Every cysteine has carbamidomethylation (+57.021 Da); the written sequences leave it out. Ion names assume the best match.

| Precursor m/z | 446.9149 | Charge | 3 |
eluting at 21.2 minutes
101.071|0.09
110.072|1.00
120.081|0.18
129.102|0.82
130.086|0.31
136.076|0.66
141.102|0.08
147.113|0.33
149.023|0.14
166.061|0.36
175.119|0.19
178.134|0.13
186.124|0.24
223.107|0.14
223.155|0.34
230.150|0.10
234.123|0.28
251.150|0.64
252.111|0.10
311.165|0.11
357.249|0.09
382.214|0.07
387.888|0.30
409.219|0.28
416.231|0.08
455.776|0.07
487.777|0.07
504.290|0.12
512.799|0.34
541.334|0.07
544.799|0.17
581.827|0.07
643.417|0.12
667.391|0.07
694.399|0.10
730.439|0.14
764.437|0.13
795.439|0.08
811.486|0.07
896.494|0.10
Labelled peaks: 147.113 is y1 +K; 487.777 is y8++; 544.799 is y9++ +N; 409.219 is y10+++ +H; 251.150 is b2 +LH; 416.231 is b7++; 129.102 is y1-H2O; 130.086 is y1-NH3; 230.150 is y2-CH4SO; 541.334 is y5-CH4SO; 455.776 is y8-CH4SO++; 512.799 is y9-CH4SO++; 223.155 is a2; 110.072 is imm H
Matches:
1. LHNVNRPLTM[Oxidation]K - 0.90
Elemental formula: C57H99N19O16S; Calculated mass: 1337.7238 Da; Error: -0.7 ppm; Share of listed intensity explained: 52%; Bonds covered: 5 of 10; Protein: Endothelial transcription factor GATA-2 (GATA2, P23769); Position in protein: 379-389; Species: Homo sapiens; Order not shown by the fragments: V4-P7, L8-M10

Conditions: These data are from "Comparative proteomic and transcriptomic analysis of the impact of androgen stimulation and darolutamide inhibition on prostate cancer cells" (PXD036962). This one is from Homo sapiens. Sample details: strain: VCaP; material: prostate cancer cell line. Digestion enzyme: trypsin. Spectra were recorded on Q Exactive Plus using HCD fragmentation.